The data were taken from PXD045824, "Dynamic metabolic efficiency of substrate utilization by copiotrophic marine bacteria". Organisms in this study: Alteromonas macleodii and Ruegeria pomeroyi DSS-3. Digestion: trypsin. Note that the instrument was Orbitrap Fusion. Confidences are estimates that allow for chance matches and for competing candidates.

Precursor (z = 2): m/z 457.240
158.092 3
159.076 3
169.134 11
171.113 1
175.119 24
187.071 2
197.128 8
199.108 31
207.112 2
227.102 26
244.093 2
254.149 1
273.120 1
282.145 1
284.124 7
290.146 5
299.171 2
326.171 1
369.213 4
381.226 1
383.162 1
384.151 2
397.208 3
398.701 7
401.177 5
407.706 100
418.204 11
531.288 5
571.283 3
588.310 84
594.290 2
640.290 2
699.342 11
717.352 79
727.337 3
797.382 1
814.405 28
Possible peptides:
  VPEGLQDR | 99%
PTMs: none
Elemental formula: C38H64N12O14
Intensity explained: 96%
Cleavages seen: 7 of 7
Protein's organism: Ruegeria pomeroyi
Residues whose order the peaks leave open: none
Fragment annotation: 158.092 y1-NH3, 159.076 internal EG-CO, 169.134 a2, 171.113 internal GL, 175.119 y1, 187.071 internal EG, 197.128 b2, 199.108 internal PE-CO, 227.102 internal PE, 244.093 internal QD, 273.120 y2-NH3, 284.124 internal PEG, 290.146 y2, 299.171 internal GLQ, 326.171 b3, 397.208 internal PEGL, 398.701 y7-H2O²⁺, 401.177 y3-NH3, 407.706 y7²⁺, 418.204 y3, 531.288 y4, 571.283 y5-NH3, 588.310 y5, 640.290 internal PEGLQD, 699.342 y6-H2O, 717.352 y6, 797.382 y7-NH3, 814.405 y7